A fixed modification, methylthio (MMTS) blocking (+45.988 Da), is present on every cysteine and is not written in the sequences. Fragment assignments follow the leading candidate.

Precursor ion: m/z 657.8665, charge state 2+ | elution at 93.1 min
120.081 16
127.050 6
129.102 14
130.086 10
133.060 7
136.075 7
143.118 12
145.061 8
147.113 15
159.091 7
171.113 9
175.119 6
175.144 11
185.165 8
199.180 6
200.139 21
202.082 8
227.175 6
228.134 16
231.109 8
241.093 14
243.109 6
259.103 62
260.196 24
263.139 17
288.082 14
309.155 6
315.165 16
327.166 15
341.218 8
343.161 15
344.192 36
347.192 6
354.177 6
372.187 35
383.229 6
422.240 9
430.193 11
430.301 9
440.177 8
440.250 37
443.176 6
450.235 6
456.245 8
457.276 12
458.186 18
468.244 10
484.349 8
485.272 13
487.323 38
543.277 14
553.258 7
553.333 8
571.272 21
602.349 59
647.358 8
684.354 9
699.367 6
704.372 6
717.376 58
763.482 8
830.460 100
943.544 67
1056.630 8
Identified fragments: y1 = 147.11, y2 = 260.20, y4 = 430.30, y5 = 487.32, y6 = 602.35, y7 = 717.38, y8 = 830.46, y9 = 943.54, y10 = 1056.63, b2 = 145.06, b3 = 259.10, b4 = 372.19, b5 = 485.27, y1-H2O = 129.10, y1-NH3 = 130.09, y7-H2O = 699.37, b2-H2O = 127.05, b3-H2O = 241.09, b4-H2O = 354.18, b5-NH3 = 468.24, a3 = 231.11, a4 = 344.19, a5 = 457.28, internal GI-CO = 143.12, internal GI = 171.11, internal LL-CO = 199.18, internal NL-CO = 200.14, internal SN = 202.08, internal LL = 227.18, internal NL = 228.13, internal DN(+0.98)G = 288.08, internal SNL = 315.17, internal NLL = 341.22, internal N(+0.98)GGI = 343.16
Potential peptides:
  GSNLLLDN(+0.98)GGILK 0.99
Precursor mass error: -0.5 ppm
Explained intensity: 71%
Backbone bonds with an ion: 10 of 12
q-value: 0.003
Neutral mass: 1313.718 Da
Stretches of unproven order: G1-S2, G10-I11

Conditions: This sample is of Marchantia polymorpha origin. Digestion protease: trypsin. Tandem mass spectra were obtained on Orbitrap Exploris 480 by means of HCD fragmentation.